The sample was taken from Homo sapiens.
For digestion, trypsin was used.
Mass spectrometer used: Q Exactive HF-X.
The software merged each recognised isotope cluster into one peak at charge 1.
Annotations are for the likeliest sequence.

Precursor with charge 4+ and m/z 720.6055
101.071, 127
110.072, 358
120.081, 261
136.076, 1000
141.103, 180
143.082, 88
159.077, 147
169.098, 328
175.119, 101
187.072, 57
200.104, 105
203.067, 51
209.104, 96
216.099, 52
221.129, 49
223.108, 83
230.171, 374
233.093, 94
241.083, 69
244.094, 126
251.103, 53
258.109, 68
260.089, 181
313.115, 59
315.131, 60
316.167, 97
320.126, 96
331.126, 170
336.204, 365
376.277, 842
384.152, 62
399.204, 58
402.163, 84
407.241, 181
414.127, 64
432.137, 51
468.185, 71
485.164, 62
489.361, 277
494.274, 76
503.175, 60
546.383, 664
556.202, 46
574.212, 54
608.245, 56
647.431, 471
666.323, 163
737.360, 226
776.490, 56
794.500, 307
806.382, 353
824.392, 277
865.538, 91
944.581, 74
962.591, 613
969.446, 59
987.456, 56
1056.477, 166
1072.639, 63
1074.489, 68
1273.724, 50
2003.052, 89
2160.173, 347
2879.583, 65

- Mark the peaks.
  136.08 (immonium Y), 376.28 (y1), 546.38 (y3), 962.59 (y7), 647.43 (y4), 230.17 (tag ion), 336.20 (b3), 110.07 (immonium H), 806.38 (b9-H2O), 169.10 (int(PA)), 794.50 (y5), 824.39 (b9), 489.36 (y2), 120.08 (immonium F), 737.36 (b8), 260.09 (int(SGD)), 407.24 (b4), 141.10 (int(PA-CO)), 331.13 (int(ASGD)), 1056.48 (b11-H2O), 666.32 (b7), 159.08 (int(AS)), 101.07 (immonium Q), 244.09 (int(GDA)), 200.10 (int(AQ)), 316.17 (int(PAF)), 209.10 (int(HA)), 233.09 (int(SY-H2O)), 865.54 (y6), 143.08 (int(AA)), 223.11 (int(SY-CO)), 494.27 (b5), 944.58 (y7-H2O), 258.11 (int(DAA)), 1074.49 (b11), 1072.64 (y8-H2O), 315.13 (int(GDAA)), 969.45 (b10-H2O), 187.07 (int(DA)), 987.46 (b10), 776.49 (y5-H2O), 251.10 (int(SY)), 216.10 (int(ASG)), 203.07 (int(DS))

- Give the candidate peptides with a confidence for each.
  VVHASGDASYSAGDSGDAAAQPAFTGIK(+229.16)
Confidence in the match: very strong, 99%
Runners-up: nothing close